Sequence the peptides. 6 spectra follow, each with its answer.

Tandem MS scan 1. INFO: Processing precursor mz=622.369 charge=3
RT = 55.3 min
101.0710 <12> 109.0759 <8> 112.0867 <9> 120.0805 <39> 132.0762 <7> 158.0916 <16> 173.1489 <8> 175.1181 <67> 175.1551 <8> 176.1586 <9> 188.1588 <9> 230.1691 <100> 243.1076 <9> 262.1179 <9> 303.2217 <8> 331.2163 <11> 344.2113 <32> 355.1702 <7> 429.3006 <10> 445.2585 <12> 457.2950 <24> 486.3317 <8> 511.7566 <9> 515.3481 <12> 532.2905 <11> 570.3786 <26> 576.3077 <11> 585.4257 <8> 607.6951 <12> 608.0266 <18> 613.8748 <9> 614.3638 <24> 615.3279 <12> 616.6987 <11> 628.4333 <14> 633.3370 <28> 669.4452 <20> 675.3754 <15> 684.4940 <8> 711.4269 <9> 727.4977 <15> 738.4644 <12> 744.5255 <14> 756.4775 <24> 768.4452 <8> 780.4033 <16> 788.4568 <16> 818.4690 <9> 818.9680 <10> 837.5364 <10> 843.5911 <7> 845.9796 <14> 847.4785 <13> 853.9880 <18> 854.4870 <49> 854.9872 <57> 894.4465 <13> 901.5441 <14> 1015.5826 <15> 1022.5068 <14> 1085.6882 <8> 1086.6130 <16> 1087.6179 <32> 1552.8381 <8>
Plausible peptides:
* [TMT6plex]-TNSTFNQVVLK[TMT6plex]R (prob. 99%)
Explained intensity: 42% | Neutral mass: 1864.085 Da
Peak labels:
101.0710 <12> [immonium Q] 109.0759 <8> [unknown] 112.0867 <9> [immonium R-NH3] 120.0805 <39> [immonium F] 132.0762 <7> [unknown] 158.0916 <16> [y1-NH3+] 173.1489 <8> [unknown] 175.1181 <67> [y1+] 175.1551 <8> [unknown] 176.1586 <9> [unknown] 188.1588 <9> [unknown] 230.1691 <100> [whole tag] 243.1076 <9> [unknown] 262.1179 <9> [unknown] 303.2217 <8> [a1+] 331.2163 <11> [b1+] 344.2113 <32> [unknown] 355.1702 <7> [unknown] 429.3006 <10> [unknown] 445.2585 <12> [b2+] 457.2950 <24> [unknown] 486.3317 <8> [y6++] 511.7566 <9> [unknown] 515.3481 <12> [y2-NH3+] 532.2905 <11> [b3+] 570.3786 <26> [unknown] 576.3077 <11> [unknown] 585.4257 <8> [unknown] 607.6951 <12> [unknown] 608.0266 <18> [unknown] 613.8748 <9> [unknown] 614.3638 <24> [unknown] 615.3279 <12> [b4-H2O+] 616.6987 <11> [prec-NH3+++] 628.4333 <14> [y3-NH3+] 633.3370 <28> [b4+] 669.4452 <20> [unknown] 675.3754 <15> [unknown] 684.4940 <8> [unknown] 711.4269 <9> [unknown] 727.4977 <15> [y4-NH3+] 738.4644 <12> [unknown] 744.5255 <14> [y4+] 756.4775 <24> [unknown] 768.4452 <8> [unknown] 780.4033 <16> [b5+] 788.4568 <16> [unknown] 818.4690 <9> [unknown] 818.9680 <10> [unknown] 837.5364 <10> [unknown] 843.5911 <7> [y5+] 845.9796 <14> [unknown] 847.4785 <13> [unknown] 853.9880 <18> [unknown] 854.4870 <49> [unknown] 854.9872 <57> [unknown] 894.4465 <13> [b6+] 901.5441 <14> [unknown] 1015.5826 <15> [unknown] 1022.5068 <14> [b7+] 1085.6882 <8> [y7+] 1086.6130 <16> [unknown] 1087.6179 <32> [unknown] 1552.8381 <8> [unknown]

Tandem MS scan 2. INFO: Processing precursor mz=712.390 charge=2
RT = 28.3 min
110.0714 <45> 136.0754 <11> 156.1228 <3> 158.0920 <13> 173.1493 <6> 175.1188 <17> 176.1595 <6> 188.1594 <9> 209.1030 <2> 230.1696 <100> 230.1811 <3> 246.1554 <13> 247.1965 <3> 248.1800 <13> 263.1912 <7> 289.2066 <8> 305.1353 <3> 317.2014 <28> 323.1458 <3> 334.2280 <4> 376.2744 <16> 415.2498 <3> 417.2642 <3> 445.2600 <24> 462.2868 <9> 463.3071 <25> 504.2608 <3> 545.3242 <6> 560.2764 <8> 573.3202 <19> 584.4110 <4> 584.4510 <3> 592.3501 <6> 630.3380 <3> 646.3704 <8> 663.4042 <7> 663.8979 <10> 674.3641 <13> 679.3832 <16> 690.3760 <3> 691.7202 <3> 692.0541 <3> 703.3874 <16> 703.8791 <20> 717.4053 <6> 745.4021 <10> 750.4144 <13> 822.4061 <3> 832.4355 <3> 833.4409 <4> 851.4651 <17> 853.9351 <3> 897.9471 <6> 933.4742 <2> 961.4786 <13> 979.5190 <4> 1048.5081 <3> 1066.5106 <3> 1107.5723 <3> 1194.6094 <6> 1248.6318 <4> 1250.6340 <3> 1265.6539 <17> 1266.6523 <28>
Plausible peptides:
* [TMT6plex]-SQQTASESK[TMT6plex] (prob. 99%)
Explained intensity: 56% | Neutral mass: 1422.765 Da
Peak labels:
110.0714 <45> [unknown] 136.0754 <11> [unknown] 156.1228 <3> [unknown] 158.0920 <13> [unknown] 173.1493 <6> [unknown] 175.1188 <17> [unknown] 176.1595 <6> [unknown] 188.1594 <9> [unknown] 209.1030 <2> [unknown] 230.1696 <100> [whole tag] 230.1811 <3> [unknown] 246.1554 <13> [unknown] 247.1965 <3> [unknown] 248.1800 <13> [unknown] 263.1912 <7> [unknown] 289.2066 <8> [a1+] 305.1353 <3> [unknown] 317.2014 <28> [b1+] 323.1458 <3> [unknown] 334.2280 <4> [unknown] 376.2744 <16> [y1+] 415.2498 <3> [unknown] 417.2642 <3> [a2+] 445.2600 <24> [b2+] 462.2868 <9> [unknown] 463.3071 <25> [y2+] 504.2608 <3> [unknown] 545.3242 <6> [a3+] 560.2764 <8> [unknown] 573.3202 <19> [b3+] 584.4110 <4> [unknown] 584.4510 <3> [unknown] 592.3501 <6> [y3+] 630.3380 <3> [unknown] 646.3704 <8> [a4+] 663.4042 <7> [unknown] 663.8979 <10> [unknown] 674.3641 <13> [b4+] 679.3832 <16> [y4+] 690.3760 <3> [unknown] 691.7202 <3> [unknown] 692.0541 <3> [unknown] 703.3874 <16> [prec-H2O++] 703.8791 <20> [prec-NH3++] 717.4053 <6> [a5+] 745.4021 <10> [b5+] 750.4144 <13> [y5+] 822.4061 <3> [unknown] 832.4355 <3> [b6+] 833.4409 <4> [unknown] 851.4651 <17> [y6+] 853.9351 <3> [unknown] 897.9471 <6> [unknown] 933.4742 <2> [unknown] 961.4786 <13> [b7+] 979.5190 <4> [y7+] 1048.5081 <3> [b8+] 1066.5106 <3> [unknown] 1107.5723 <3> [y8+] 1194.6094 <6> [unknown] 1248.6318 <4> [unknown] 1250.6340 <3> [unknown] 1265.6539 <17> [unknown] 1266.6523 <28> [unknown]

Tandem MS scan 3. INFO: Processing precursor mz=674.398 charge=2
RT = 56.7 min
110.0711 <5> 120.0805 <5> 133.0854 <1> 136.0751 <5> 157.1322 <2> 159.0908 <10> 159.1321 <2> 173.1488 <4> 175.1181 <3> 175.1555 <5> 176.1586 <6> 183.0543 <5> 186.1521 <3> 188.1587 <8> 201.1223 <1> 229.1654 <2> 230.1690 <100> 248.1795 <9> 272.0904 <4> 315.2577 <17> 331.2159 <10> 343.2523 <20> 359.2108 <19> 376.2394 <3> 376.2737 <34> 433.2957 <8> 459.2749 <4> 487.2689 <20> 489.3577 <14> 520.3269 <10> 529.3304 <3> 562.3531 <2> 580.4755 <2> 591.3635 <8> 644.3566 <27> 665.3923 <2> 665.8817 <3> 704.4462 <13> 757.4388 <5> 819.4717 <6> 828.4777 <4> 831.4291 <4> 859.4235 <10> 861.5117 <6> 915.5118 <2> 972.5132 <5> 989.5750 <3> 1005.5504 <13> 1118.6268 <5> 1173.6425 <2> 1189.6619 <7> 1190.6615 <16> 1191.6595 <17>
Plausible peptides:
* [TMT6plex]-IWDLASGK[TMT6plex] (prob. 90%)
Explained intensity: 57% | Neutral mass: 1346.781 Da
Peak labels:
110.0711 <5> [unknown] 120.0805 <5> [unknown] 133.0854 <1> [unknown] 136.0751 <5> [unknown] 157.1322 <2> [unknown] 159.0908 <10> [immonium W] 159.1321 <2> [unknown] 173.1488 <4> [unknown] 175.1181 <3> [unknown] 175.1555 <5> [unknown] 176.1586 <6> [unknown] 183.0543 <5> [unknown] 186.1521 <3> [unknown] 188.1587 <8> [unknown] 201.1223 <1> [unknown] 229.1654 <2> [unknown] 230.1690 <100> [whole tag] 248.1795 <9> [unknown] 272.0904 <4> [unknown] 315.2577 <17> [a1+] 331.2159 <10> [unknown] 343.2523 <20> [b1+] 359.2108 <19> [unknown] 376.2394 <3> [unknown] 376.2737 <34> [y1+] 433.2957 <8> [y2+] 459.2749 <4> [unknown] 487.2689 <20> [unknown] 489.3577 <14> [unknown] 520.3269 <10> [y3+] 529.3304 <3> [b2+] 562.3531 <2> [unknown] 580.4755 <2> [unknown] 591.3635 <8> [y4+] 644.3566 <27> [b3+] 665.3923 <2> [prec-H2O++] 665.8817 <3> [prec-NH3++] 704.4462 <13> [y5+] 757.4388 <5> [b4+] 819.4717 <6> [y6+] 828.4777 <4> [b5+] 831.4291 <4> [unknown] 859.4235 <10> [unknown] 861.5117 <6> [unknown] 915.5118 <2> [b6+] 972.5132 <5> [unknown] 989.5750 <3> [unknown] 1005.5504 <13> [y7+] 1118.6268 <5> [unknown] 1173.6425 <2> [unknown] 1189.6619 <7> [unknown] 1190.6615 <16> [unknown] 1191.6595 <17> [unknown]

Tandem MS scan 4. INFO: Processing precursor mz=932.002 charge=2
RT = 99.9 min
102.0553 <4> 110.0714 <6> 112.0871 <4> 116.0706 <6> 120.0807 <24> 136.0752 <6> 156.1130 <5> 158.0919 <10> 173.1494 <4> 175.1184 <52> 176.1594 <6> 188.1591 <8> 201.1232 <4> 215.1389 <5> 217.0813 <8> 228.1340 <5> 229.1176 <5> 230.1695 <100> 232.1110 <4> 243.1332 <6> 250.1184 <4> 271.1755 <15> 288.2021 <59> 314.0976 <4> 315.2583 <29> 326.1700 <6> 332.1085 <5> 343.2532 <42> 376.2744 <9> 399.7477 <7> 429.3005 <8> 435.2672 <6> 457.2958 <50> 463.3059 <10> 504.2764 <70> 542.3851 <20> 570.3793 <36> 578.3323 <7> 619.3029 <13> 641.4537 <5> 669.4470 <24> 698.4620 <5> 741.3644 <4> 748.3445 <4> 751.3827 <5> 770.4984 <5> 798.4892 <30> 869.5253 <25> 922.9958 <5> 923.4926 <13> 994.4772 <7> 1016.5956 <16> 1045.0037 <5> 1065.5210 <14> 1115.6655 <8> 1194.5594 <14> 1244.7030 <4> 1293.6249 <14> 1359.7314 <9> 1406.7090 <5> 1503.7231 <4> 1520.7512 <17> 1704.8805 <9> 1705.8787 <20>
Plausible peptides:
* [TMT6plex]-LNLVEAFVEDSELR (prob. 99%)
Explained intensity: 85% | Neutral mass: 1861.989 Da
Peak labels:
102.0553 <4> [immonium E] 110.0714 <6> [unknown] 112.0871 <4> [immonium R-NH3] 116.0706 <6> [unknown] 120.0807 <24> [immonium F] 136.0752 <6> [unknown] 156.1130 <5> [unknown] 158.0919 <10> [y1-NH3+] 173.1494 <4> [unknown] 175.1184 <52> [y1+] 176.1594 <6> [unknown] 188.1591 <8> [unknown] 201.1232 <4> [int(VE-CO)] 215.1389 <5> [int(EL-CO)] 217.0813 <8> [int(SE)] 228.1340 <5> [int(NL)] 229.1176 <5> [int(VE)] 230.1695 <100> [whole tag] 232.1110 <4> [unknown] 243.1332 <6> [int(EL)] 250.1184 <4> [unknown] 271.1755 <15> [y2-NH3+] 288.2021 <59> [y2+] 314.0976 <4> [int(EDS-H2O)] 315.2583 <29> [a1+] 326.1700 <6> [unknown] 332.1085 <5> [int(EDS)] 343.2532 <42> [b1+] 376.2744 <9> [unknown] 399.7477 <7> [unknown] 429.3005 <8> [a2+] 435.2672 <6> [unknown] 457.2958 <50> [b2+] 463.3059 <10> [unknown] 504.2764 <70> [y4+] 542.3851 <20> [a3+] 570.3793 <36> [b3+] 578.3323 <7> [unknown] 619.3029 <13> [y5+] 641.4537 <5> [a4+] 669.4470 <24> [b4+] 698.4620 <5> [unknown] 741.3644 <4> [unknown] 748.3445 <4> [y6+] 751.3827 <5> [unknown] 770.4984 <5> [a5+] 798.4892 <30> [b5+] 869.5253 <25> [b6+] 922.9958 <5> [prec-H2O++] 923.4926 <13> [prec-NH3++] 994.4772 <7> [y8+] 1016.5956 <16> [b7+] 1045.0037 <5> [unknown] 1065.5210 <14> [y9+] 1115.6655 <8> [b8+] 1194.5594 <14> [y10+] 1244.7030 <4> [b9+] 1293.6249 <14> [y11+] 1359.7314 <9> [b10+] 1406.7090 <5> [y12+] 1503.7231 <4> [y13-NH3+] 1520.7512 <17> [y13+] 1704.8805 <9> [unknown] 1705.8787 <20> [unknown]

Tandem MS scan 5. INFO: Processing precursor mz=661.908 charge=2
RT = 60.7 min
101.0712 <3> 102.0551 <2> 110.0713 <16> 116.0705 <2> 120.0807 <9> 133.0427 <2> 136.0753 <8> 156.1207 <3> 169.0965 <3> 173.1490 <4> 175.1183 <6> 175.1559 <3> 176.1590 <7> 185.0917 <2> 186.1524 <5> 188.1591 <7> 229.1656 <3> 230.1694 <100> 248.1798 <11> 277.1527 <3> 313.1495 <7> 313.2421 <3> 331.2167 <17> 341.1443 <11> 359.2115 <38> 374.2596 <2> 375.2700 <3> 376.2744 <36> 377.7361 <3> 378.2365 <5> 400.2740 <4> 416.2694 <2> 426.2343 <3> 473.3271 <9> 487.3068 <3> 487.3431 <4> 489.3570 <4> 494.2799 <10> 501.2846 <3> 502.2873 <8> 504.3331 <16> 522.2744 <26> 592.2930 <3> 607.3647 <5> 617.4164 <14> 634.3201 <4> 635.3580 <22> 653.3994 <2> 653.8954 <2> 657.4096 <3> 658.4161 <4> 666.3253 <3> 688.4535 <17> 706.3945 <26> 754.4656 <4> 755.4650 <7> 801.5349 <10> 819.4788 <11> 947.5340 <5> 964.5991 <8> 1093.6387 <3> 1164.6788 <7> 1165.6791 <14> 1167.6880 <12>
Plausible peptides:
* [TMT6plex]-EYLALQK[TMT6plex] (prob. 99%)
Explained intensity: 63% | Neutral mass: 1321.801 Da
Peak labels:
101.0712 <3> [immonium Q] 102.0551 <2> [immonium E] 110.0713 <16> [unknown] 116.0705 <2> [unknown] 120.0807 <9> [unknown] 133.0427 <2> [unknown] 136.0753 <8> [immonium Y] 156.1207 <3> [unknown] 169.0965 <3> [unknown] 173.1490 <4> [unknown] 175.1183 <6> [unknown] 175.1559 <3> [unknown] 176.1590 <7> [unknown] 185.0917 <2> [unknown] 186.1524 <5> [unknown] 188.1591 <7> [unknown] 229.1656 <3> [unknown] 230.1694 <100> [whole tag] 248.1798 <11> [unknown] 277.1527 <3> [int(YL)] 313.1495 <7> [unknown] 313.2421 <3> [unknown] 331.2167 <17> [a1+] 341.1443 <11> [unknown] 359.2115 <38> [b1+] 374.2596 <2> [unknown] 375.2700 <3> [unknown] 376.2744 <36> [y1+] 377.7361 <3> [unknown] 378.2365 <5> [unknown] 400.2740 <4> [unknown] 416.2694 <2> [unknown] 426.2343 <3> [unknown] 473.3271 <9> [unknown] 487.3068 <3> [y2-NH3+] 487.3431 <4> [unknown] 489.3570 <4> [unknown] 494.2799 <10> [a2+] 501.2846 <3> [unknown] 502.2873 <8> [unknown] 504.3331 <16> [y2+] 522.2744 <26> [b2+] 592.2930 <3> [unknown] 607.3647 <5> [a3+] 617.4164 <14> [y3+] 634.3201 <4> [unknown] 635.3580 <22> [b3+] 653.3994 <2> [unknown] 653.8954 <2> [unknown] 657.4096 <3> [unknown] 658.4161 <4> [unknown] 666.3253 <3> [unknown] 688.4535 <17> [y4+] 706.3945 <26> [b4+] 754.4656 <4> [unknown] 755.4650 <7> [unknown] 801.5349 <10> [y5+] 819.4788 <11> [b5+] 947.5340 <5> [b6+] 964.5991 <8> [y6+] 1093.6387 <3> [unknown] 1164.6788 <7> [unknown] 1165.6791 <14> [unknown] 1167.6880 <12> [unknown]

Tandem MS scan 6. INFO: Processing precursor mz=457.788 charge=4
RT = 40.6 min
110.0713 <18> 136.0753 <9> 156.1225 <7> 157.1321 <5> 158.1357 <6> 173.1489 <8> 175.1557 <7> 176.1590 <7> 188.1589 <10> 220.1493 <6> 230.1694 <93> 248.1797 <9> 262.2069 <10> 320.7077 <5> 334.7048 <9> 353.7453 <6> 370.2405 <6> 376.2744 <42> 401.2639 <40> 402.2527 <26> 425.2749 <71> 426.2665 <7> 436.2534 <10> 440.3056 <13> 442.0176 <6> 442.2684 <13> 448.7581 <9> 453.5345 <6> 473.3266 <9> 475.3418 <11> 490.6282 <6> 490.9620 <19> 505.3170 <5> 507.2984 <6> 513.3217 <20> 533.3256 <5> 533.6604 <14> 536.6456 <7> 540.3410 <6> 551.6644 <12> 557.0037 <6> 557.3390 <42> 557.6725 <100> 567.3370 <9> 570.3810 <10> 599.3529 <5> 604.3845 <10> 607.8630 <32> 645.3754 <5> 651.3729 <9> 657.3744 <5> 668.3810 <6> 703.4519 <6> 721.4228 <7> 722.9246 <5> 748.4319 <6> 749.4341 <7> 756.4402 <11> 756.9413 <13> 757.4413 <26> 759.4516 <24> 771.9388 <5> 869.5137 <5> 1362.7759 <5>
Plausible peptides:
* [TMT6plex]-TK[TMT6plex]DK[TMT6plex]YEK[TMT6plex] (prob. 90%)
Explained intensity: 22% | Neutral mass: 1827.123 Da
Peak labels:
110.0713 <18> [unknown] 136.0753 <9> [immonium Y] 156.1225 <7> [unknown] 157.1321 <5> [unknown] 158.1357 <6> [unknown] 173.1489 <8> [unknown] 175.1557 <7> [unknown] 176.1590 <7> [unknown] 188.1589 <10> [unknown] 220.1493 <6> [unknown] 230.1694 <93> [whole tag] 248.1797 <9> [unknown] 262.2069 <10> [unknown] 320.7077 <5> [unknown] 334.7048 <9> [unknown] 353.7453 <6> [unknown] 370.2405 <6> [unknown] 376.2744 <42> [y1+] 401.2639 <40> [unknown] 402.2527 <26> [b3++] 425.2749 <71> [unknown] 426.2665 <7> [unknown] 436.2534 <10> [unknown] 440.3056 <13> [unknown] 442.0176 <6> [unknown] 442.2684 <13> [unknown] 448.7581 <9> [unknown] 453.5345 <6> [prec-NH3++++] 473.3266 <9> [unknown] 475.3418 <11> [unknown] 490.6282 <6> [unknown] 490.9620 <19> [unknown] 505.3170 <5> [y2+] 507.2984 <6> [unknown] 513.3217 <20> [y4++] 533.3256 <5> [unknown] 533.6604 <14> [unknown] 536.6456 <7> [unknown] 540.3410 <6> [unknown] 551.6644 <12> [unknown] 557.0037 <6> [unknown] 557.3390 <42> [unknown] 557.6725 <100> [unknown] 567.3370 <9> [unknown] 570.3810 <10> [unknown] 599.3529 <5> [unknown] 604.3845 <10> [unknown] 607.8630 <32> [unknown] 645.3754 <5> [unknown] 651.3729 <9> [unknown] 657.3744 <5> [unknown] 668.3810 <6> [y3+] 703.4519 <6> [unknown] 721.4228 <7> [unknown] 722.9246 <5> [unknown] 748.4319 <6> [unknown] 749.4341 <7> [unknown] 756.4402 <11> [unknown] 756.9413 <13> [unknown] 757.4413 <26> [unknown] 759.4516 <24> [unknown] 771.9388 <5> [unknown] 869.5137 <5> [unknown] 1362.7759 <5> [unknown]

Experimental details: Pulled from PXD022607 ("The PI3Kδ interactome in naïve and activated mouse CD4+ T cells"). Organism: Mus musculus. The sample: material: CD4+ T cell blasts; extract: streptavidin affinity purification; mixed: p110δ-AviTag vs control pull-down, unstimulated vs TCR-stimulated. The protease used was trypsin. Instrument: Q Exactive Plus; fragmentation: HCD.